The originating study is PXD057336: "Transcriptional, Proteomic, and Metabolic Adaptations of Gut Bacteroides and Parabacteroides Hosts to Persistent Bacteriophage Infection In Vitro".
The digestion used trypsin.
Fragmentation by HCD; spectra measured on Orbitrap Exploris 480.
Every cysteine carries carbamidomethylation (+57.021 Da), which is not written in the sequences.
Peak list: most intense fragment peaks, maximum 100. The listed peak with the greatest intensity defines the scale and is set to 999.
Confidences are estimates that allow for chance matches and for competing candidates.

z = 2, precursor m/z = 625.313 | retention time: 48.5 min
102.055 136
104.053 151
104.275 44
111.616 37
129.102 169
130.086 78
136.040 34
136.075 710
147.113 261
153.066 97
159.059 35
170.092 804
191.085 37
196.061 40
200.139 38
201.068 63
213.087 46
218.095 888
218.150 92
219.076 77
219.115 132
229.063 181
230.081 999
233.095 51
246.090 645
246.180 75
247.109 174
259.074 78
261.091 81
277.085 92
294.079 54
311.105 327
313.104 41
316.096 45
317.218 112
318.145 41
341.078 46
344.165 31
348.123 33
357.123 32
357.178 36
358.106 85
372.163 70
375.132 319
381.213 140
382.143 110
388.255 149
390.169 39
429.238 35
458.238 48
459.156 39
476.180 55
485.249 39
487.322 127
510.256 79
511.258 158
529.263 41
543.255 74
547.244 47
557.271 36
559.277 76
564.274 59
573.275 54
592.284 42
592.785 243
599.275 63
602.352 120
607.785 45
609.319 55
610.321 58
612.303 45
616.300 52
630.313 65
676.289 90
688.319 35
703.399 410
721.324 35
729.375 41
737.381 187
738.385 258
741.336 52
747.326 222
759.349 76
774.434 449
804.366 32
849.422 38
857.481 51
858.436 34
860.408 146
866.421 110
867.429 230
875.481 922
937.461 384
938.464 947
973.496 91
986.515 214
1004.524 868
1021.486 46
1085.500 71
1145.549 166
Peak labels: [(875.481, "y_9"), (218.095, "a_2"), (1004.524, "y_10"), (246.090, "b_2"), (774.434, "y_8"), (703.399, "y_7"), (375.132, "b_3"), (147.113, "y_1"), (986.515, "y_10-H2O"), (229.063, "b_2-NH3"), (129.102, "y_1-H2O"), (104.053, "imm M"), (388.255, "y_4"), (102.055, "imm E"), (487.322, "y_5"), (602.352, "y_6"), (317.218, "y_3"), (358.106, "b_3-NH3"), (261.091, "internal ME"), (130.086, "y_1-NH3"), (559.277, "y_11-H2O 2+"), (246.180, "y_2"), (1085.500, "b_11-H2O"), (476.180, "b_4"), (616.300, "prec-H2O 2+"), (233.095, "internal ME-CO"), (459.156, "b_4-NH3"), (357.178, "internal DVAA"), (429.238, "y_9-H2O 2+"), (357.123, "b_3-H2O")]
First choice: NMETATDVAAVK, high
Mods: none
Molecular formula: C51H88N14O20S
Bonds covered: 10 of 11
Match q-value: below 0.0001
Residues the ladder does not order: N1-M2
Another precursor seems to contribute: YM[Oxidation]AEGAVEYAK (2+), giving y_2 218.150, b_2 311.105, y_3 381.213, b_3 382.143, y_4 510.256, y_5 609.319, y_7 737.381, y_8 866.421, y_9 937.461